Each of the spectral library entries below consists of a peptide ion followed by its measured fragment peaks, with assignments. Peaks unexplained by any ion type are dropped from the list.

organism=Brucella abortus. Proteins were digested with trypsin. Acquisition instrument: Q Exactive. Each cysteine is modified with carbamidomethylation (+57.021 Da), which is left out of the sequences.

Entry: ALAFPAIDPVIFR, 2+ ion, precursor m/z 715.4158
120.08 (1305) = Imm-F / 141.10 (731) = PA-CO internal / 157.13 (2021) = a2+
169.10 (1402) = PA internal / 175.12 (312) = y1+ / 185.13 (5161) = b2+
191.12 (850) = AF-CO internal / 217.13 (116) = FP-CO internal / 219.11 (155) = AF internal
245.13 (112) = FP internal / 256.17 (5781) = b3+ / 282.18 (425) = PAI internal
322.19 (152) = y2+ / 332.20 (348) = LAF internal / 375.24 (680) = a4+
397.21 (732) = PAID internal / 403.24 (154) = b4+ / 514.30 (1647) = y9++
587.84 (336) = y10++ / 631.39 (9052) = y5+ / 746.42 (1305) = y6+
859.51 (1349) = y7+ / 930.54 (1359) = y8+ / 1010.56 (113) = y9-NH3+
1027.60 (9999) = y9+ / 1174.66 (619) = y10+ / 1245.70 (532) = y11+
Certainty: very high, 99%

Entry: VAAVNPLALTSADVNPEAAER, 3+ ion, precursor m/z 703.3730
143.12 (1382) = a2+ / 171.11 (2356) = b2+ / 175.12 (1990) = y1+
214.12 (531) = VN internal / 242.15 (1896) = b3+ / 282.18 (1573) = PLA internal
304.16 (291) = y2+ / 325.19 (359) = NPL internal / 336.67 (1824) = y6++
356.19 (376) = AAVN internal / 396.22 (840) = NPLA internal / 446.24 (1379) = y4+
455.26 (992) = b5+ / 575.28 (453) = y5+ / 655.31 (390) = y6-NH3+
672.33 (9999) = y6+ / 719.40 (356) = b8-NH3+ / 786.38 (5605) = y7+
885.44 (2484) = y8+ / 933.55 (296) = b10-NH3+ / 1000.47 (2912) = y9+
1071.50 (1601) = y10+ / 1158.53 (1977) = y11+ / 1259.58 (1357) = y12+
1372.67 (315) = y13+
Certainty: very high, 99%